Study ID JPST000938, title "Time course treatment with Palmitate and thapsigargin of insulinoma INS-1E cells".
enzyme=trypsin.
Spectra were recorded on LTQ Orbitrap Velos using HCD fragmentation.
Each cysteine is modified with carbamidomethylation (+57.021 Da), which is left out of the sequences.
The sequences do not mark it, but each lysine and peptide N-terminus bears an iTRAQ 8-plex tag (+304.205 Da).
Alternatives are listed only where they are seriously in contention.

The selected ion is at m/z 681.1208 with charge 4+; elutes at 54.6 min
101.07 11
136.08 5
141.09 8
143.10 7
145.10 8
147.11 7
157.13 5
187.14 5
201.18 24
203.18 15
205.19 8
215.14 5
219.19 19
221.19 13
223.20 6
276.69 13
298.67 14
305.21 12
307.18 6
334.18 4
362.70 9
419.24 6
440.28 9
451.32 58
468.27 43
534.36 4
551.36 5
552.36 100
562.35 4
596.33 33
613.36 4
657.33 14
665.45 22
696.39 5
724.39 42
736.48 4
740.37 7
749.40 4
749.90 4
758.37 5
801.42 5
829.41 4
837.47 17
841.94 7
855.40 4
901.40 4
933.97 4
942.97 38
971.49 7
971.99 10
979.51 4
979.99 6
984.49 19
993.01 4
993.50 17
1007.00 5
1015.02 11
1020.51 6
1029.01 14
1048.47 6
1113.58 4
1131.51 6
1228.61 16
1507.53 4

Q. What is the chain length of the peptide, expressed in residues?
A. Number of residues: 18.

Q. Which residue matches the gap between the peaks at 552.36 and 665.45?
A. The gap comes to 113.09. The residue that fits is leucine or isoleucine (L/I), residue mass 113.08.

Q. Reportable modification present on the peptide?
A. No, nothing to report.

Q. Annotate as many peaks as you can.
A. {"451.32": "y1 +K", "552.36": "y2 +T", "276.69": "y2++", "665.45": "y3 +I", "736.48": "y4 +A", "468.27": "b1 +Y", "596.33": "b2 +Q", "724.39": "b3 +Q", "837.47": "b4 +L", "1113.58": "b6 +FE", "1228.61": "b7 +D", "749.40": "b9++ +IR", "841.94": "b11++ +GQ", "942.97": "b13++ +SD", "993.50": "b14++ +T", "1029.01": "b15++ +A", "534.36": "y2-H2O", "933.97": "b13-H2O++", "984.49": "b14-H2O++", "440.28": "a1", "696.39": "a3", "187.14": "int(IT-CO)", "215.14": "int(IT)", "101.07": "imm. Q", "136.08": "imm. Y", "305.21": "tag ion", "749.90": "b9++ M+1"}

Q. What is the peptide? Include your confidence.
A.
1) YQQLFEDIRGQSDTAITK (0.99)